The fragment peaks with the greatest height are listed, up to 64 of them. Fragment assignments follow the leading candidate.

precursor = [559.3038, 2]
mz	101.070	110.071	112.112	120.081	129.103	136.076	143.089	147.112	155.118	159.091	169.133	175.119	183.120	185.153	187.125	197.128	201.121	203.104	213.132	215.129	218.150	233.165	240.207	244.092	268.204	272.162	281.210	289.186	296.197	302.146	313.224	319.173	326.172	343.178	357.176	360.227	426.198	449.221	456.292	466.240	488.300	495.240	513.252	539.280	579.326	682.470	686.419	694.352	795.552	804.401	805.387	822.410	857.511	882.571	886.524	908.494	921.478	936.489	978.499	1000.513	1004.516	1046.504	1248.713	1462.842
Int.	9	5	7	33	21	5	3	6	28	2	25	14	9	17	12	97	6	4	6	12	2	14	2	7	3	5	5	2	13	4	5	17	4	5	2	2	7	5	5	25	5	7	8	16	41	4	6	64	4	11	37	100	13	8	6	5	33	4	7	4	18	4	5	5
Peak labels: 101.070 imm(Q), 112.112 a1, 120.081 imm(F), 169.133 a2, 175.119 y1, 197.128 b2, 244.092 internal-QD, 268.204 a3, 296.197 b3, 302.146 y3-NH3, 319.173 y3, 357.176 internal-QDL, 466.240 y4, 539.280 b5, 579.326 y5, 694.352 y6, 804.401 y7-H2O, 805.387 y7-NH3, 822.410 y7, 921.478 y8, 978.499 y9
First choice: [Delta:H(2)C(2)]-LGVQDLFGSR
Probability correct: 90%
Modified residues: an acetaldehyde adduct on the N-terminus; Monoisotopic mass: 1116.5928 Da; Explained intensity: 65%; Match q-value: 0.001; Measured neutral mass: 1116.593 Da; Residues whose order the peaks leave open: G8-S9

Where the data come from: The peptides come from proteins digested with trypsin.